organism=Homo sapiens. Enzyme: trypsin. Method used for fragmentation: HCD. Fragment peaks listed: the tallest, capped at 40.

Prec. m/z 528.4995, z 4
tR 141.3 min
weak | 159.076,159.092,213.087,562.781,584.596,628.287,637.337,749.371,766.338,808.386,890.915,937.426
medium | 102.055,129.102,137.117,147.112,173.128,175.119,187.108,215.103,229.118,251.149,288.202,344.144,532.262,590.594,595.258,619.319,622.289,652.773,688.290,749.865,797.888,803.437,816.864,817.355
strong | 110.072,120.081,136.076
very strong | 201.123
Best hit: DLIHTGVAN(deam)DHEEDFELR
Probability: 0.99
Alternative assignments: none
Modified residues: deamidation on N9
Calculated monoisotopic mass: 2109.9603 Da
Mass error: +4.1 ppm
Explained intensity: 62%
Species: Homo sapiens
Residues the ladder does not order: D1-L2, D10-H11, E13-E16
Peak identities:
175.119,y1
288.202,y2
808.386,y6
937.426,y7
595.258,y9++
652.773,y10++
688.290,y11++
766.338,y13++
816.864,y14++
590.594,y15+++
628.287,y16+++
229.118,b2
637.337,b6
619.319,b6-H2O
201.123,a2
159.076,int(TG)
251.149,int(IH)
102.055,immonium E
110.072,immonium H
120.081,immonium F